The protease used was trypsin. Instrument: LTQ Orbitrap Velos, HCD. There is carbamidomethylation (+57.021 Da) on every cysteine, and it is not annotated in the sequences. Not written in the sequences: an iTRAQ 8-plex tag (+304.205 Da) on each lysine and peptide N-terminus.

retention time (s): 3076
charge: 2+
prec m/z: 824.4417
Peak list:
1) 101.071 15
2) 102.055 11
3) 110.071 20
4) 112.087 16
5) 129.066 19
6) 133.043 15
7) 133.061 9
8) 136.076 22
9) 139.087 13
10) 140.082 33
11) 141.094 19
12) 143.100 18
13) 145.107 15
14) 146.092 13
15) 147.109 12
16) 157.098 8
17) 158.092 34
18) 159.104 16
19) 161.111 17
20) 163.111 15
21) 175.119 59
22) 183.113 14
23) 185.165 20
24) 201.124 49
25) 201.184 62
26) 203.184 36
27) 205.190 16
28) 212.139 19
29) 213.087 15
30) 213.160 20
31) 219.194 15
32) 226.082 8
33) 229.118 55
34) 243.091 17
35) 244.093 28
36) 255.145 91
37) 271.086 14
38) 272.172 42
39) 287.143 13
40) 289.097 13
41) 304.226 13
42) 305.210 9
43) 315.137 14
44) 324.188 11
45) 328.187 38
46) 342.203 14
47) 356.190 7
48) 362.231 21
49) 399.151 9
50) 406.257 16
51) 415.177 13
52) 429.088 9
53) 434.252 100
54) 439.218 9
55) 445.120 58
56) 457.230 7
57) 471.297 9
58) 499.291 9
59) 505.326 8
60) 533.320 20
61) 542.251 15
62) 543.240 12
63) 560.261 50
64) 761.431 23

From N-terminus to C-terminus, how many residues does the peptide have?
Its length is 11 residues.

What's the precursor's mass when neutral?
From (m/z − 1.00728) × 2 we get 1646.869 Da.

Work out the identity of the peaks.
175.119  y(1) +R
272.172  y(2) +P
560.261  y(4) +QC
434.252  b(1) +E
533.320  b(2) +V
761.431  b(4) +LD
158.092  y(1)-NH3
255.145  y(2)-NH3
415.177  y(3)-NH3
542.251  y(4)-H2O
543.240  y(4)-NH3
406.257  a(1)
505.326  a(2)
328.187  int(VLD)
342.203  int(LDL)
101.071  Q immonium
102.055  E immonium
112.087  R-NH3 immonium
133.043  C(cam) immonium
305.210  intact tag

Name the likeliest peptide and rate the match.
EVLDLVDQCPR - 90%

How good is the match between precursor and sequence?
Calculation gives m/z 824.4375, hence an error of +5.1 ppm.

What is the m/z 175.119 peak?
It is y(1) at m/z 175.119: the last residue (R), charge 1+.

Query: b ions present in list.
b1, b2 and b4.